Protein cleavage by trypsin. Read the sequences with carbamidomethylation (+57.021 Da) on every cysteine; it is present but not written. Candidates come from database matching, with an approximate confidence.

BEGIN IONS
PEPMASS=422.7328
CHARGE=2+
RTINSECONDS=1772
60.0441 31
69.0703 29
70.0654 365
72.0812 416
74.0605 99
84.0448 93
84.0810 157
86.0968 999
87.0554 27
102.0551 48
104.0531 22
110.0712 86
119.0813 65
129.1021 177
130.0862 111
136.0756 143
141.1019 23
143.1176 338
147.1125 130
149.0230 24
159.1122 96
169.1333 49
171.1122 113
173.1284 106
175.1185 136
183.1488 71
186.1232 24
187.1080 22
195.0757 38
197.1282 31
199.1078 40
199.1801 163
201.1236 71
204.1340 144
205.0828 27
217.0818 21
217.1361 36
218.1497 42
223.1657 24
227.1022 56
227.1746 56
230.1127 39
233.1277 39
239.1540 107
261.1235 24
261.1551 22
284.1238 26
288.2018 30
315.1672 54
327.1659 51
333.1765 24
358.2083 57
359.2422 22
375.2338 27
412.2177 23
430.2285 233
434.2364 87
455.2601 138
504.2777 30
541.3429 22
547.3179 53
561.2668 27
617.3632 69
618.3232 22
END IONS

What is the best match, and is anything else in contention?
AVLMPEGK (99%)

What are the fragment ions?
86.0968 (imm L/I); 72.0812 (imm V); 70.0654 (imm P); 143.1176 (a2); 430.2285 (y4); 129.1021 (y1-H2O); 84.0810 (imm K-NH3); 204.1340 (y2); 147.1125 (y1); 171.1122 (b2); 130.0862 (y1-NH3); 84.0448 (imm E-H2O); 227.1022 (internal-PE); 315.1672 (y3-H2O); 102.0551 (imm E); 199.1078 (internal-PE-CO); 561.2668 (y5); 284.1238 (internal-PEG); 186.1232 (y2-H2O); 333.1765 (y3); 412.2177 (y4-H2O); 104.0531 (imm M); 187.1080 (y2-NH3)

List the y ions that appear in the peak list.
y1, y2, y3, y4 and y5.

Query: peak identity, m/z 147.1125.
The annotation at m/z 147.1125 is y1, which stands for the last residue (K), charge 1+.

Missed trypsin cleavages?
None were missed.